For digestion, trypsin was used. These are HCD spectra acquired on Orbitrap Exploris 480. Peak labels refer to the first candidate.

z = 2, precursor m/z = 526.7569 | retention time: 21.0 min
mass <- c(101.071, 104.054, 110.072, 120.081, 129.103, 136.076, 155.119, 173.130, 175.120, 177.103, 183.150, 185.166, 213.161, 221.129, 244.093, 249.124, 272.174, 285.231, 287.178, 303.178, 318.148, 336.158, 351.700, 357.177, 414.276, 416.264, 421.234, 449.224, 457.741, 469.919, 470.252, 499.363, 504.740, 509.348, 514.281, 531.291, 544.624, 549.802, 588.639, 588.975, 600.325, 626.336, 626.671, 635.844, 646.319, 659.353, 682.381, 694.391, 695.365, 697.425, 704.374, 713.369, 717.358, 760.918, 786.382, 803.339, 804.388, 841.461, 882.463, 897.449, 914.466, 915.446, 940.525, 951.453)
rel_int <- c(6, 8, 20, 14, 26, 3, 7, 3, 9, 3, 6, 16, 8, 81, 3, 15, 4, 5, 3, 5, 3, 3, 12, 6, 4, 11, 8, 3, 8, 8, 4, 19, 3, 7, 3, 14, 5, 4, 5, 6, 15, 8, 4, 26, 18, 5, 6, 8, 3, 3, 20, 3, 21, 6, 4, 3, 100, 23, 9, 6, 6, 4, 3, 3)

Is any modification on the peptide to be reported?
No modifications to list.

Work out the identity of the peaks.
mz,ion
175.12,y1+ +R
303.18,y3+ +AG
416.26,y4+ +L
531.29,y5+ +D
646.32,y6+ +D
717.36,y7+ +A
804.39,y8+ +S
951.45,y9+ +F
249.12,b2+ +TF
336.16,b3+ +S
786.38,y8-H2O+
318.15,b3-H2O+
221.13,a2+
357.18,DLAG internal
120.08,Imm-F

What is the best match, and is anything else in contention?
  TFSADDLAGR 0.99

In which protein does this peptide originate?
precorrin-2 dehydrogenase (DVU_1463, Q72C21, Nitratidesulfovibrio vulgaris), residues 66 to 75.